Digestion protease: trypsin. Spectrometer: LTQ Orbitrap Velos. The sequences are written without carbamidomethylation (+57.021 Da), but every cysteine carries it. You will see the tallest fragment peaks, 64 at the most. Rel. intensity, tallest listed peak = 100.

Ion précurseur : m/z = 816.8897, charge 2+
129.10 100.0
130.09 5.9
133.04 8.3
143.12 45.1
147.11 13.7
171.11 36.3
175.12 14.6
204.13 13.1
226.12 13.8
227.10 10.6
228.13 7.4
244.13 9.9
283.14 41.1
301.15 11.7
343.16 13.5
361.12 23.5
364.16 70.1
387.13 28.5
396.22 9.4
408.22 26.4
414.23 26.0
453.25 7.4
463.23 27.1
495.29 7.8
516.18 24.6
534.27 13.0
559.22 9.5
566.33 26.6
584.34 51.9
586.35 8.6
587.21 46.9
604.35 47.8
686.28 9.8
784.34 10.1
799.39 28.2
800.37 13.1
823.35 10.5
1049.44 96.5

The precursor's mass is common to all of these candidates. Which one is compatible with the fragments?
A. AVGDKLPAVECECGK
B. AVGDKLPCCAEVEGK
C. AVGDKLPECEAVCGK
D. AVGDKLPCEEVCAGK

AVGDKLPECEAVCGK, option C. Matched b and y fragment ions: 8 for A, 7 for B, 11 for C and 8 for D.

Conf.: 99%
Explained peaks: 147.11 y1+, 204.13 y2+, 364.16 y3+, 463.23 y4+, 534.27 y5+, 823.35 y7+, 1049.44 y9+, 171.11 b2+, 228.13 b3+, 343.16 b4+, 584.34 b6+, 129.10 y1-H2O+, 130.09 y1-NH3+, 453.25 b5-H2O+, 566.33 b6-H2O+, 143.12 a2+, 227.10 int PE, 244.13 int DK, 301.15 int GDK, 361.12 int CEA, 387.13 int PEC, 414.23 int GDKL, 516.18 int PECE, 587.21 int PECEA, 686.28 int PECEAV, 133.04 immonium C(cam)